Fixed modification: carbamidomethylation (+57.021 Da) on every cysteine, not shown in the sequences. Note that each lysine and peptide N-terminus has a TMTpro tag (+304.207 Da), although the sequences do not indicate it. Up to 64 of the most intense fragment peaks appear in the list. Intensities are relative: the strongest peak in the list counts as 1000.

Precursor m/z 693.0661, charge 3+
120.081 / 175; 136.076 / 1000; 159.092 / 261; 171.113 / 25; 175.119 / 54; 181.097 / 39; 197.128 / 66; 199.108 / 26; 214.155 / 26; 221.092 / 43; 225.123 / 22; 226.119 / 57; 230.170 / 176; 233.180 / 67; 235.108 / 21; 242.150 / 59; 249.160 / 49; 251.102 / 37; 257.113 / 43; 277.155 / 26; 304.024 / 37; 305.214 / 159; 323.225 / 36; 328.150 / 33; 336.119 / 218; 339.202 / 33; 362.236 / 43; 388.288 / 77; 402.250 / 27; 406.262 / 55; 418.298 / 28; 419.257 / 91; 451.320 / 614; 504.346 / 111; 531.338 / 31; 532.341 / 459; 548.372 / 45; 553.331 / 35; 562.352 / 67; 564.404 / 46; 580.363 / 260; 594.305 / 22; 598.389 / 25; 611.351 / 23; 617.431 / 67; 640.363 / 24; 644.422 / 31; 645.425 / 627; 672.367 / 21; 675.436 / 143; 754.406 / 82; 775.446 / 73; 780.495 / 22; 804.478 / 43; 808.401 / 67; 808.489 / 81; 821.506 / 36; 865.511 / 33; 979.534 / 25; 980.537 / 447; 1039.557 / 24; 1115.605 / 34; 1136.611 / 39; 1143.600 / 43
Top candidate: GGLIYGDYLQLEK (confident, 99%)
Modified residues: only the fixed ones; Elemental formula: C84[13C]14H155N17[15N]4O27; Matched intensity: 71%; Backbone bonds with an ion: 11 of 12; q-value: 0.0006; Protein match: Tryptophan 2,3-dioxygenase (Tdo2, P21643); Protein positions: 38-50; Protein's organism: Rattus norvegicus
Ion assignments:
immonium Y 136.076
internal-GL 171.113
internal-LQ-CO 214.155
internal-YG 221.092
internal-LQ 242.150
internal-IY-CO 249.160
internal-IY 277.155
intact tag 305.214
internal-YGD 336.119
b1 362.236
y4-H2O(2+) 402.250
b2 419.257
y1 451.320
a3 504.346
b3 532.341
y2-H2O 562.352
y2 580.363
a4 617.431
b4 645.425
y3-H2O 675.436
a5 780.495
y4-NH3 804.478
b5 808.489
y4 821.506
b6 865.511
b7 980.537
a8 1115.605
b8 1143.600
Likely co-fragmented peptide: TFSNWPTYPQLYVR (3+, m/z 692.70): y1 175.119, b2 553.331, b3 640.363, b4 754.406, y6 775.446, y8 1039.557, y9 1136.611

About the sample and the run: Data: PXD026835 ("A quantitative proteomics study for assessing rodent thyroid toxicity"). The sample comes from Rattus norvegicus. Peptides were produced with trypsin as the protease. MS instrument: Q Exactive HF | fragmentation: HCD.